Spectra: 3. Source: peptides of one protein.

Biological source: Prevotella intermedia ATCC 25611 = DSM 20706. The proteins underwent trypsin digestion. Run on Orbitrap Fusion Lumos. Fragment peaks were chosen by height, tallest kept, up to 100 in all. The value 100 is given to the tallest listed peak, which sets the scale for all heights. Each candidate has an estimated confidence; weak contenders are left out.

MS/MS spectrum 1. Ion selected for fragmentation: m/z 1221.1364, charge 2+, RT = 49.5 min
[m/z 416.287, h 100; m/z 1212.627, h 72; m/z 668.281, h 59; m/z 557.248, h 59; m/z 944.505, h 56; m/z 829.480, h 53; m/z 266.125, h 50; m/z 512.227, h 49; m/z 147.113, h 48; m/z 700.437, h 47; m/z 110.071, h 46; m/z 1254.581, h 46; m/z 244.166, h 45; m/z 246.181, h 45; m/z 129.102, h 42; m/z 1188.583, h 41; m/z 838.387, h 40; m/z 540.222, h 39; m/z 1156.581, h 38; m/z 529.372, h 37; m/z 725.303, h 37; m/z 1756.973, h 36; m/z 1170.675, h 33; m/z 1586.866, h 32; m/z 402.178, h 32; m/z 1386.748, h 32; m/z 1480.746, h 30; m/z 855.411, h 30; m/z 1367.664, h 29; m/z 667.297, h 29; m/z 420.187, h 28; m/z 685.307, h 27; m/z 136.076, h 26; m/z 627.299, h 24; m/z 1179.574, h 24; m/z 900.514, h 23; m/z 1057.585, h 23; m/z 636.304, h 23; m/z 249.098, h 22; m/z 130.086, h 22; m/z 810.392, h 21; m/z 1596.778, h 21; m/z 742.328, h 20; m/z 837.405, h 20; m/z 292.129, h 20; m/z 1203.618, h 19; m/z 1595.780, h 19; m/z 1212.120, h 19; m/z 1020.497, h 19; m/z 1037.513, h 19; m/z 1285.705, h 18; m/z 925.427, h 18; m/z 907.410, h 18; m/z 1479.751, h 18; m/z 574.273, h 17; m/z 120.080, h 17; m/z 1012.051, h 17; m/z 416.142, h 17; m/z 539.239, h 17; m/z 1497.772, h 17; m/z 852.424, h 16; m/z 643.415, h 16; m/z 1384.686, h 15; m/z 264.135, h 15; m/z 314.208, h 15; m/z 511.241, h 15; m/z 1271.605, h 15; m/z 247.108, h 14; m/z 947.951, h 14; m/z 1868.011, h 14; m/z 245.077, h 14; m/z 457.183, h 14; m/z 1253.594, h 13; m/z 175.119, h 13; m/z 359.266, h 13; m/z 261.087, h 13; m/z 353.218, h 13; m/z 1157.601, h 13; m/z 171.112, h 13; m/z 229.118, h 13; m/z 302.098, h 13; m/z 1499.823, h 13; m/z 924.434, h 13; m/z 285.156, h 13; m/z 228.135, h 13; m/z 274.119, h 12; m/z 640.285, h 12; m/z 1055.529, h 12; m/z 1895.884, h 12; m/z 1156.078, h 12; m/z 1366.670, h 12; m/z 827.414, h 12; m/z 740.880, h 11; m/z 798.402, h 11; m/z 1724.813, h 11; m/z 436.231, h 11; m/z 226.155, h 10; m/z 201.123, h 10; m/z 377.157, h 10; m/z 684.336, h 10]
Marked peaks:
m/z 110.071: immonium H
m/z 129.102: y1-H2O
m/z 130.086: y1-NH3
m/z 136.076: immonium Y
m/z 147.113: y1
m/z 171.112: internal-GL
m/z 201.123: internal-LS
m/z 228.135: internal-NI
m/z 229.118: internal-DL
m/z 245.077: internal-DE
m/z 246.181: y2
m/z 264.135: a2
m/z 266.125: internal-QH
m/z 274.119: b2-H2O
m/z 285.156: internal-GNI
m/z 292.129: b2
m/z 302.098: internal-DEG
m/z 314.208: internal-LSL
m/z 359.266: y3
m/z 402.178: b3-H2O
m/z 416.142: internal-DEGN
m/z 416.287: y4
m/z 420.187: b3
m/z 436.231: internal-HQGL
m/z 529.372: y5
m/z 539.239: b4-H2O
m/z 540.222: b4-NH3
m/z 557.248: b4
m/z 627.299: b11-H2O++
m/z 636.304: b11++
m/z 643.415: y6
m/z 667.297: b5-H2O
m/z 668.281: b5-NH3
m/z 684.336: b12-NH3++
m/z 685.307: b5
m/z 700.437: y7
m/z 725.303: b6-NH3
m/z 740.880: b13-NH3++
m/z 742.328: b6
m/z 827.414: a7
m/z 829.480: y8
m/z 837.405: b7-H2O
m/z 838.387: b7-NH3
m/z 855.411: b7
m/z 924.434: b8-H2O
m/z 944.505: y9
m/z 947.951: b17-H2O++
m/z 1037.513: b9-H2O
m/z 1055.529: b9
m/z 1057.585: y10
m/z 1156.581: b10
m/z 1170.675: y11
m/z 1212.627: prec-NH3++
m/z 1253.594: b11-H2O
m/z 1254.581: b11-NH3
m/z 1271.605: b11
m/z 1285.705: y12
m/z 1366.670: b12-H2O
m/z 1367.664: b12-NH3
m/z 1384.686: b12
m/z 1386.748: y13
m/z 1479.751: b13-H2O
m/z 1480.746: b13-NH3
m/z 1497.772: b13
m/z 1499.823: y14
m/z 1586.866: y15
m/z 1595.780: b14-NH3
m/z 1596.778: b14-NH3 iso1
m/z 1724.813: b15-NH3
m/z 1756.973: y17
m/z 1868.011: y18-NH3
m/z 1895.884: b17-NH3
Likeliest peptide: QYQHQGLSLTDLIDEGNIGLVK [almost certain, 99%]

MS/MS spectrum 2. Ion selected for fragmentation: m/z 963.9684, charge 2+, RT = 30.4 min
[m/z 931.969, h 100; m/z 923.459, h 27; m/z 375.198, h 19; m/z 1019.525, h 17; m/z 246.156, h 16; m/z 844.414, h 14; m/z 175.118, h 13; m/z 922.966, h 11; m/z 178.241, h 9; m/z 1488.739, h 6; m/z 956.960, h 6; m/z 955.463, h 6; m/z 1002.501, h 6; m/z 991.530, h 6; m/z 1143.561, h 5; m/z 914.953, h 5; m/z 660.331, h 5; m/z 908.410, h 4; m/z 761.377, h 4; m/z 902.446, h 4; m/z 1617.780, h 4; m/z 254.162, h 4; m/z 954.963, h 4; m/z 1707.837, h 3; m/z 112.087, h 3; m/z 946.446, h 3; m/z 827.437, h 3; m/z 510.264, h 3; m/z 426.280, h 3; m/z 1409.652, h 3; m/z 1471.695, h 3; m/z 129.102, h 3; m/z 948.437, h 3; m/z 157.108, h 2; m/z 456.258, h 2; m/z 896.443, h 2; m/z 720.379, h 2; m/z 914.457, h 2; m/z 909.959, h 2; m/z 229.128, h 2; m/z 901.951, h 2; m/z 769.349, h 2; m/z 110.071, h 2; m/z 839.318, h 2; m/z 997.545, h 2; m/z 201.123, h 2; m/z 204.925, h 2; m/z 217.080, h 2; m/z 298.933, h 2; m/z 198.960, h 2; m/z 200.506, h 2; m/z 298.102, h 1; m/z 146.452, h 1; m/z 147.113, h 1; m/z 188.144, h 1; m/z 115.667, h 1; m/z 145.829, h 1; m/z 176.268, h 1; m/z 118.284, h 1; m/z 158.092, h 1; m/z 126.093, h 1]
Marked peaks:
m/z 110.071: immonium H
m/z 112.087: immonium R-NH3
m/z 157.108: y1-H2O
m/z 158.092: y1-NH3
m/z 175.118: y1
m/z 229.128: y2-NH3
m/z 246.156: y2
m/z 254.162: b2
m/z 375.198: y3
m/z 510.264: b9++
m/z 660.331: y6
m/z 720.379: b6
m/z 761.377: y7
m/z 844.414: y8-CH4SO
m/z 908.410: y8
m/z 931.969: prec-CH4SO++
m/z 954.963: prec-H2O++
m/z 955.463: prec-NH3++
m/z 991.530: a9
m/z 1002.501: b9-NH3
m/z 1019.525: b9
m/z 1143.561: y11-CH4SO
m/z 1488.739: b14-CH4SO
m/z 1617.780: b15-CH4SO
Likeliest peptide: RPSIHELADM(ox)TGIDEAR [almost certain, 99%]

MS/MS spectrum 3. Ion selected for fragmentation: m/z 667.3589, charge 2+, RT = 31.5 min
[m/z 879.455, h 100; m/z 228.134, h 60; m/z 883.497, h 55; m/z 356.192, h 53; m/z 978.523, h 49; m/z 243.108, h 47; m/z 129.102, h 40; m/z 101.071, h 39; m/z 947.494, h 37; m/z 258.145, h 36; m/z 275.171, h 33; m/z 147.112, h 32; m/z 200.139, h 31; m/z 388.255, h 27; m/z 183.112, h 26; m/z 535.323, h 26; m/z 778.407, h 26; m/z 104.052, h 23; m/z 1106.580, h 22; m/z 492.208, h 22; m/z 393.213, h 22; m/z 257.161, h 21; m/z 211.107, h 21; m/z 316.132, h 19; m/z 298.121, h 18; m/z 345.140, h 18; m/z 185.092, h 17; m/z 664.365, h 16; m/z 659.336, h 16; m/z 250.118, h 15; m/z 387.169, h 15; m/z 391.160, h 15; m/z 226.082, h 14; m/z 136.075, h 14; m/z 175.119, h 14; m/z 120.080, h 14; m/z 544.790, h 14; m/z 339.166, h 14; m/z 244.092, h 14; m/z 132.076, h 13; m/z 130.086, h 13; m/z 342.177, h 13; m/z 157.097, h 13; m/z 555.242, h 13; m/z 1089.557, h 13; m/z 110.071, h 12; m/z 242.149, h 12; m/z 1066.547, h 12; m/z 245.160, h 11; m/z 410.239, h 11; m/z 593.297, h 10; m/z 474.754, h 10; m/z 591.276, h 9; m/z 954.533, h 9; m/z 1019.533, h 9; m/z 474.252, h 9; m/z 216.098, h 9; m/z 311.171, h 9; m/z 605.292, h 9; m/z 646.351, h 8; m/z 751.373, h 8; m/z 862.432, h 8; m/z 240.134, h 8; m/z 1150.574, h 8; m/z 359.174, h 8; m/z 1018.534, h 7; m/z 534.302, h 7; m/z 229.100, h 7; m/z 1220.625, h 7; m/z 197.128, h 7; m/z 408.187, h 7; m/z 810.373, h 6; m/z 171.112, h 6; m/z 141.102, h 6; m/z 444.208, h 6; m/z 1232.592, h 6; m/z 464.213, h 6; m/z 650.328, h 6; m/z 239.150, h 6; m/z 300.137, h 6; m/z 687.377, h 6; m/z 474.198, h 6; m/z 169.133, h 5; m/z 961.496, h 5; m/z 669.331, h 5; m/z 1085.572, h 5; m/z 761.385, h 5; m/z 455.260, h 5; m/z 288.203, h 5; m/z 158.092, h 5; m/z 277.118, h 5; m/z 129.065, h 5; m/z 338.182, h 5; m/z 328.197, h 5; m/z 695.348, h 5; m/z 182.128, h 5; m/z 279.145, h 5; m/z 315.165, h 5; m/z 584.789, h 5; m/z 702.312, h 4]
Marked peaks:
m/z 101.071: immonium Q
m/z 120.080: immonium F
m/z 129.102: y1-H2O
m/z 130.086: y1-NH3
m/z 147.112: y1
m/z 200.139: a2
m/z 211.107: b2-NH3
m/z 216.098: internal-TN
m/z 226.082: internal-NE-H2O
m/z 228.134: b2
m/z 242.149: internal-IQ
m/z 243.108: internal-NQ
m/z 244.092: internal-NE
m/z 257.161: y2-H2O
m/z 258.145: y2-NH3
m/z 275.171: y2
m/z 277.118: internal-EF
m/z 315.165: internal-VTN
m/z 328.197: a3
m/z 338.182: b3-H2O
m/z 339.166: b3-NH3
m/z 342.177: internal-NQV
m/z 345.140: internal-TNE
m/z 356.192: b3
m/z 388.255: y3
m/z 391.160: internal-NEF
m/z 444.208: internal-VTNE
m/z 455.260: b4
m/z 492.208: internal-TNEF
m/z 535.323: y4
m/z 544.790: y9-H2O++
m/z 646.351: y5-H2O
m/z 664.365: y5
m/z 761.385: y6-NH3
m/z 778.407: y6
m/z 862.432: y7-NH3
m/z 879.455: y7
m/z 961.496: y8-NH3
m/z 978.523: y8
m/z 1089.557: y9-NH3
m/z 1106.580: y9
m/z 1220.625: y10
Likeliest peptide: INQVTNEFIQK [almost certain, 99%]
Probable second peptide in the scan: SPMAPVTM(ox)GLASR, charge 2, m/z 667.33; its peaks: y1 175.119, b2 185.092, b3 316.132, b4 387.169, y6 650.328, y7 751.373, y9 947.494, y10 1018.534

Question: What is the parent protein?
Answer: RNA polymerase sigma factor RpoD (CLI71_08995, A0A0H5B938).

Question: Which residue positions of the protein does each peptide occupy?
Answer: QYQHQGLSLTDLIDEGNIGLVK (71-92), INQVTNEFIQK (141-151), RPSIHELADMTGIDEAR (155-171).

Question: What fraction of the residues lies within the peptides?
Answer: 17%, that is 50 of 290 residues.